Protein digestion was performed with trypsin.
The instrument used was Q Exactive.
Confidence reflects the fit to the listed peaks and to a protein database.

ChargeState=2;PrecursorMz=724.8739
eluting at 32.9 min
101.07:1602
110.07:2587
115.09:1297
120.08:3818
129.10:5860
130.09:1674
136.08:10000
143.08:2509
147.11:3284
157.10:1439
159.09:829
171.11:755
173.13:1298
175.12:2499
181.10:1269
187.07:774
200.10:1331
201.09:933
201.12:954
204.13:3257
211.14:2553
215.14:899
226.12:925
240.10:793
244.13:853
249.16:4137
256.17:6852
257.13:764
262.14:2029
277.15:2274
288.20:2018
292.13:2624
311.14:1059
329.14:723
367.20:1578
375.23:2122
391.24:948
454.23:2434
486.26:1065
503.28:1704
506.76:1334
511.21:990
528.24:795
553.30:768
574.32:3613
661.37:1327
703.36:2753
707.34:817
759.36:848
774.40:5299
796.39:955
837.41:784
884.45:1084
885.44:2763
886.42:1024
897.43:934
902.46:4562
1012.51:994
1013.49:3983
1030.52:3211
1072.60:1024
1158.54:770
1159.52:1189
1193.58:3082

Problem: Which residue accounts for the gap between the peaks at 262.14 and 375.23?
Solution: The interval measures 113.09 and matches leucine or isoleucine (L/I), residue mass 113.08.

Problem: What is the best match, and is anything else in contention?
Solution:
#1 AALYQQAEAQLDK 0.99

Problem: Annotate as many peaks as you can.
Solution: 101.07 imm(Q) | 115.09 a2 | 129.10 y1-H2O | 130.09 y1-NH3 | 136.08 imm(Y) | 143.08 b2 | 147.11 y1 | 200.10 int. QA | 201.09 int. AE | 244.13 y2-H2O | 249.16 int. LY-CO | 256.17 b3 | 257.13 int. QQ | 262.14 y2 | 277.15 int. LY | 292.13 int. YQ | 311.14 int. QAE-H2O | 329.14 int. QAE | 375.23 y3 | 486.26 y4-NH3 | 503.28 y4 | 506.76 y9-H2O++ | 574.32 y5 | 703.36 y6 | 774.40 y7 | 884.45 y8-H2O | 885.44 y8-NH3 | 902.46 y8 | 1012.51 y9-H2O | 1013.49 y9-NH3 | 1030.52 y9 | 1193.58 y10

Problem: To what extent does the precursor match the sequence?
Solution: Compared with the calculated m/z (724.8726), the error amounts to +1.8 ppm.